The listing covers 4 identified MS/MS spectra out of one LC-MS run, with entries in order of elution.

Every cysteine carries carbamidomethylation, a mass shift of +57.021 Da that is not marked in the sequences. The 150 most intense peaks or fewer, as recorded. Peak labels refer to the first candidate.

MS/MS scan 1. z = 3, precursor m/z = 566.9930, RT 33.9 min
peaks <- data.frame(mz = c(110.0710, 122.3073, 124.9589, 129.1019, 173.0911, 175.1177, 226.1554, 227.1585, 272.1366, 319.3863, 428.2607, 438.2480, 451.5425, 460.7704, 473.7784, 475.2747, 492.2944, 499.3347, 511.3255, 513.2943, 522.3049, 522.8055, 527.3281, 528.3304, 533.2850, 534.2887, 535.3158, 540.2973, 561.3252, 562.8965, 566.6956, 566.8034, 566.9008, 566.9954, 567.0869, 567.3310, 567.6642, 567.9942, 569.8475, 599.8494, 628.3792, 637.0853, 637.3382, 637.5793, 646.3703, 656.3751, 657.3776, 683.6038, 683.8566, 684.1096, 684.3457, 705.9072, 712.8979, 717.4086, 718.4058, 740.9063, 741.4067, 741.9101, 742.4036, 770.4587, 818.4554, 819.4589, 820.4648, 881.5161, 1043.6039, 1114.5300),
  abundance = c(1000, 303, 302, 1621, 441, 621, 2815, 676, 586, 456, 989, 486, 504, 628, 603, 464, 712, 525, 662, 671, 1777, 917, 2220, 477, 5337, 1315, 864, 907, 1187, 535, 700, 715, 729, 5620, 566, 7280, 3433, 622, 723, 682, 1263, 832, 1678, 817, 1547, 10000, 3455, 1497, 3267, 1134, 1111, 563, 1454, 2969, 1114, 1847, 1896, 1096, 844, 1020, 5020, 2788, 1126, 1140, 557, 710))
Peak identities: 173.0911: int TA, 175.1177: y1, 226.1554: int PK, 227.1585: int PK M+1, 272.1366: y2-NH3, 428.2607: b4, 473.7784: y8++, 499.3347: a5, 511.3255: int PKTAL, 513.2943: y9-H2O++, 522.3049: y9++, 522.8055: y9++ M+1, 527.3281: b5, 528.3304: b5 M+1, 533.2850: y4, 534.2887: y4 M+1, 561.3252: p-NH3+++, 566.9954: p+++, 567.3310: p+++ M+1, 567.6642: p+++ M+2, 567.9942: p+++ M+3, 628.3792: a6, 646.3703: y5, 656.3751: b6, 657.3776: b6 M+1, 705.9072: b13++, 717.4086: y6, 718.4058: y6 M+1, 818.4554: y7, 819.4589: y7 M+1, 820.4648: y7 M+2, 881.5161: b8, 1043.6039: y9
Rank 1: RISAVEPKTALPFNR
Match confidence: 0.99
Modified residues: none
Matched intensity: 69%
Organism: Homo sapiens

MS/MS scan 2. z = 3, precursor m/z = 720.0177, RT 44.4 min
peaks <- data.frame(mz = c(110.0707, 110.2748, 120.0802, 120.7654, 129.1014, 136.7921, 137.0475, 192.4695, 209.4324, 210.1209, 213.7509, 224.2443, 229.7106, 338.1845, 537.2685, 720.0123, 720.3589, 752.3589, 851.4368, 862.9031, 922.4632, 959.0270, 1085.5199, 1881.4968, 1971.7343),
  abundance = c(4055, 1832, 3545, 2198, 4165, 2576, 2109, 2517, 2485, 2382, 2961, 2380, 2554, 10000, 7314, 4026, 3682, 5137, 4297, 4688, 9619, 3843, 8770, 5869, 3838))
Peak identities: 110.0707: Imm-H, 120.0802: Imm-F, 338.1845: y2, 537.2685: b10++, 752.3589: y6, 851.4368: y7, 862.9031: y15++, 922.4632: y8, 1085.5199: y9
Rank 1: ASFKGCTALHYAVLADDYR
Match confidence: 0.90
Modified residues: only the fixed ones
Matched intensity: 54%
Organism: Homo sapiens

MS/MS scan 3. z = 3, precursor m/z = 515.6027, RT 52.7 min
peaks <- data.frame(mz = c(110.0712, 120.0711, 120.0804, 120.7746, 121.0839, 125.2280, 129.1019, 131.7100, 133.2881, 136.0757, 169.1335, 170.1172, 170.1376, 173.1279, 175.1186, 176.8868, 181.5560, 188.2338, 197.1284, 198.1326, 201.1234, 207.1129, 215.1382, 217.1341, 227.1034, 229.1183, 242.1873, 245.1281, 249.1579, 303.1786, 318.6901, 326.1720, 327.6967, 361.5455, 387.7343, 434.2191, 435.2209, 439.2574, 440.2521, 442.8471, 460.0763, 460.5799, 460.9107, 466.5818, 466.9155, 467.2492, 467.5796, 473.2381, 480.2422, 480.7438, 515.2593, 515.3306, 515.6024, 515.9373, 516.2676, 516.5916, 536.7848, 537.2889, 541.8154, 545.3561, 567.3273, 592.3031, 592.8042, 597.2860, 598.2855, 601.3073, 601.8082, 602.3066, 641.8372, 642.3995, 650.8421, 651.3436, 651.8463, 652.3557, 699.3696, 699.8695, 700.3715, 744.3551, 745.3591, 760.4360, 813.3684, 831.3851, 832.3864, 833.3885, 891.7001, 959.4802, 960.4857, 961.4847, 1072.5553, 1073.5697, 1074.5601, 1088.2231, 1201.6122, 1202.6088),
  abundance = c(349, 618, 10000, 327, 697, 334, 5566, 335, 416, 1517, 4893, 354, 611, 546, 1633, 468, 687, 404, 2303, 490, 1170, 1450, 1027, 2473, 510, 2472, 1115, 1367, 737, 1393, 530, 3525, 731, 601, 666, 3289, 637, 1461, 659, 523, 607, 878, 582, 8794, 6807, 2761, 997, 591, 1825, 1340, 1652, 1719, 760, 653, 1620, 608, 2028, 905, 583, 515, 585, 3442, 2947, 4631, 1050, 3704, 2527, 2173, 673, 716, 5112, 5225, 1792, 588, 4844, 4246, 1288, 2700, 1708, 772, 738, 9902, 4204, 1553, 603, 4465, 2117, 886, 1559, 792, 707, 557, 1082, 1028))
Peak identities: 120.0804: Imm-F, 121.0839: Imm-F M+1, 136.0757: Imm-Y, 169.1335: int PV-CO, 170.1376: int PV-CO M+1, 175.1186: y1, 197.1284: int PV, 198.1326: int PV M+1, 201.1234: int VE-CO, 217.1341: a2, 229.1183: int VE, 242.1873: int IK, 245.1281: b2, 303.1786: y2, 326.1720: int PVE, 434.2191: y3, 435.2209: y3 M+1, 439.2574: int PVEI, 466.5818: y11+++, 466.9155: y11+++ M+1, 467.2492: y11+++ M+2, 467.5796: y11+++ M+3, 473.2381: b4, 480.2422: y7++, 480.7438: y7++ M+1, 515.6024: p+++, 515.9373: p+++ M+1, 536.7848: y8++, 537.2889: y8++ M+1, 592.3031: y9-H2O++, 592.8042: y9-H2O++ M+1, 597.2860: y4, 598.2855: y4 M+1, 601.3073: y9++, 601.8082: y9++ M+1, 602.3066: y9++ M+2, 641.8372: y10-H2O++, 650.8421: y10++, 651.3436: y10++ M+1, 651.8463: y10++ M+2, 699.3696: y11++, 699.8695: y11++ M+1, 700.3715: y11++ M+2, 744.3551: y5, 745.3591: y5 M+1, 813.3684: y6-H2O, 831.3851: y6, 832.3864: y6 M+1, 833.3885: y6 M+2, 959.4802: y7, 960.4857: y7 M+1, 961.4847: y7 M+2, 1072.5553: y8, 1201.6122: y9, 1202.6088: y9 M+1
Rank 1: FPVEIKSFYMQR
Match confidence: 0.99
Modified residues: none
Matched intensity: 82%
Organism: Homo sapiens

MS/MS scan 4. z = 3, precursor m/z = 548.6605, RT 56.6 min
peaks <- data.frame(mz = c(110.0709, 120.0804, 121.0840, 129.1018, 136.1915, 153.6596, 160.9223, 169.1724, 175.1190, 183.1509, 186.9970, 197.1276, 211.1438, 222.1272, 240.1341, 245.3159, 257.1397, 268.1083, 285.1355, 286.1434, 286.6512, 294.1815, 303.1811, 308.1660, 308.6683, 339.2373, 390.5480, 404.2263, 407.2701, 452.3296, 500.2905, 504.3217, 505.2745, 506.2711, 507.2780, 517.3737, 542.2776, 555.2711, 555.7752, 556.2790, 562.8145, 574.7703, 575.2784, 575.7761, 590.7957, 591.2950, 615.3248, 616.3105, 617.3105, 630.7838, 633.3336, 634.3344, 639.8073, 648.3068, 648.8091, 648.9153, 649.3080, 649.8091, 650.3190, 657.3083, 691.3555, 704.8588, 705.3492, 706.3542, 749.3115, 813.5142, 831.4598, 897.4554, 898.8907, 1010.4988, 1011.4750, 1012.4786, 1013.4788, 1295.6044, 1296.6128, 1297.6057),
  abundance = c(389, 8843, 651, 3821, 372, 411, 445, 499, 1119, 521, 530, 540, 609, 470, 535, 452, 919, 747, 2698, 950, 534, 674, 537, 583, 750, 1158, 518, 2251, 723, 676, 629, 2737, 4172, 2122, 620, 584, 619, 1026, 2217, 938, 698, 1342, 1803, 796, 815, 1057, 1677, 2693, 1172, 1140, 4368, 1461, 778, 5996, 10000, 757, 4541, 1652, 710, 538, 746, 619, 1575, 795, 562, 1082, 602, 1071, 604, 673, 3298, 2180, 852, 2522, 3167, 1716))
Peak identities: 120.0804: b2-H2O++, 240.1341: b2-NH3, 294.1815: y2, 407.2701: y3, 504.3217: y4, 505.2745: b8-H2O++, 813.5142: y7, 831.4598: b6
Rank 1: KQPKYWPVIPLKF
Match confidence: 0.90
Modified residues: none
Matched intensity: 17%
Organism: Homo sapiens

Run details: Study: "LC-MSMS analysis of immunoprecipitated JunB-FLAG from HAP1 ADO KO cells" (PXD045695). The sample material stems from Homo sapiens. The study asks whether N-terminal cysteine proteins are acetylated by NatA or oxidised by the oxygen-sensing enzyme ADO. Here, FLAG-tagged JunB was immunoprecipitated from ADO knockout HAP1 cells treated with control siRNA or siRNA against NAA10 or NAA20, with two biological replicates each. The JunB N-terminal acetylation status was then determined by LC-MS/MS. Experimental condition: strain: HAP1; material: cells; genotype: ADO knockout, transfected with JUNB-FLAG plasmid; health: chronic myelogenous leukemia derived cell line; treatment: non-targeting control siRNA; dose: 25 nM siRNA; medium: IMDM; extract: JUNB-FLAG immunoprecipitation (Flag-Trap), Arg-C digest. The instrument in this experiment was Orbitrap Eclipse; ions were fragmented by HCD.